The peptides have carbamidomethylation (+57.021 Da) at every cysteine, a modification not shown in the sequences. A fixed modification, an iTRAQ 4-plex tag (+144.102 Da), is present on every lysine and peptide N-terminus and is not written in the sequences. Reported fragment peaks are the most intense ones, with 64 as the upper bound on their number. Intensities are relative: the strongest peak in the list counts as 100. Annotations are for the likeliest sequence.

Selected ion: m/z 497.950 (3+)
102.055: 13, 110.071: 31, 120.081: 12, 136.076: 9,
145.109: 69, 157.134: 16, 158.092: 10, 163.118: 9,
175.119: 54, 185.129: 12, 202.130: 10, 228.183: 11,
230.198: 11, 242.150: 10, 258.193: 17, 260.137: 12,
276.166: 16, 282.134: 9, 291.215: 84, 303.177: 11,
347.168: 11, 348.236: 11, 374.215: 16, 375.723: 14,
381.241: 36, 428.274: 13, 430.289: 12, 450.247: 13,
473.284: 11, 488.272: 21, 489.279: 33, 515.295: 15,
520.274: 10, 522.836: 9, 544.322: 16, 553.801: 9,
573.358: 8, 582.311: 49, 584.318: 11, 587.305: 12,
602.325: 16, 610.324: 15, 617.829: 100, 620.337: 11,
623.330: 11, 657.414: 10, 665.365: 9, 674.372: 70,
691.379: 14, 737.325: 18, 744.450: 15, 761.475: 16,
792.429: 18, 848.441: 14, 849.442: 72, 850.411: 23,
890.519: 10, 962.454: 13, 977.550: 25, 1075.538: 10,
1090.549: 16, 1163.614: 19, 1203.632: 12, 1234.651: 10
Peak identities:
| m/z | ion |
|---|---|
| 291.215 | y1 |
| 761.475 | y5 |
| 381.241 | y5^2+ |
| 890.519 | y6 |
| 977.550 | y7 |
| 489.279 | y7^2+ |
| 553.801 | y8^2+ |
| 1163.614 | y9 |
| 582.311 | y9^2+ |
| 1234.651 | y10 |
| 617.829 | y10^2+ |
| 258.193 | b1 |
| 515.295 | b4 |
| 602.325 | b5 |
| 430.289 | y2-NH3 |
| 657.414 | y4-NH3 |
| 744.450 | y5-NH3 |
| 584.318 | b5-H2O |
| 230.198 | a1 |
| 102.055 | immonium E |
| 145.109 | whole tag |
Possible identities: {"LAGESESNLRK": 0.99}
Mods: only the fixed ones; Calculated monoisotopic mass: 1490.8296 Da; Bond coverage: 7 of 10; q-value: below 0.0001; Source protein: Transitional endoplasmic reticulum ATPase (Vcp, Q01853); Position in protein: 278-288; Taxon: Mus musculus; Measured neutral mass: 1490.828 Da

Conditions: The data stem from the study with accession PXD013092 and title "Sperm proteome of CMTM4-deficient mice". Sample species: Mus musculus. Experimental condition: material: sperm; itraq mix: Cmtm4 knockout and wild type. Peptides were produced with trypsin as the protease. Data acquired on Q Exactive.